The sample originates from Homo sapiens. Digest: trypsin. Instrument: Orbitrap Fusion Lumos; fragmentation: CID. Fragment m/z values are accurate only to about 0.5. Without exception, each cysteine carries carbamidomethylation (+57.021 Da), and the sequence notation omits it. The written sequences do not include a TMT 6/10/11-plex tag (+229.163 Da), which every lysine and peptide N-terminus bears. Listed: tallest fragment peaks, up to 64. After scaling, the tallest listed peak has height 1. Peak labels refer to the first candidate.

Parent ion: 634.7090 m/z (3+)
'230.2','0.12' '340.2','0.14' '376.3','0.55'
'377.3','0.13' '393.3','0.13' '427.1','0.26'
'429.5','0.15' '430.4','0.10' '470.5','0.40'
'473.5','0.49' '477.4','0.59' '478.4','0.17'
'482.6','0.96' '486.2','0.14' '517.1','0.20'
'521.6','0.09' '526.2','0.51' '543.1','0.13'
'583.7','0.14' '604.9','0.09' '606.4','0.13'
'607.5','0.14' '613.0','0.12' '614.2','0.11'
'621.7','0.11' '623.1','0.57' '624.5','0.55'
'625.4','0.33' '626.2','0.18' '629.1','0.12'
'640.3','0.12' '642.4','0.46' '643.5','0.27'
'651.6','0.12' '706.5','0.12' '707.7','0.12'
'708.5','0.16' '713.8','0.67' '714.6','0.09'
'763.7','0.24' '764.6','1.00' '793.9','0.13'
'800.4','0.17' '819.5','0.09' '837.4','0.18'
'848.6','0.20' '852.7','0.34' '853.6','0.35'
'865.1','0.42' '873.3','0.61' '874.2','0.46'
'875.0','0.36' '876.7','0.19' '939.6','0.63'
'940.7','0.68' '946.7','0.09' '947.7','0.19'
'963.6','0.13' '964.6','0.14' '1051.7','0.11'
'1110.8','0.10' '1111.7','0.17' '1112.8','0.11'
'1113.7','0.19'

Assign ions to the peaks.
376.3 [y1]; 477.4 [y2]; 624.5 [y3]; 963.6 [y6]; 482.6 [y6 2+]; 526.2 [y7 2+]; 642.4 [b4]; 852.7 [b6]; 427.1 [b6 2+]; 939.6 [b7]; 470.5 [b7 2+]; 583.7 [b9 2+]; 713.8 [b11 2+]; 606.4 [y3-H2O]; 848.6 [y5-H2O]; 629.1 [p-H2O 3+]; 377.3 [y1 iso1]; 478.4 [y2 iso1]

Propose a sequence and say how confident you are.
INGQPISPELFTK
Certainty: almost certain, 99%

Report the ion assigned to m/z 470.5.
m/z 470.5 is labelled b7 2+, which refers to the first 7 residues (INGQPIS), charge 2+.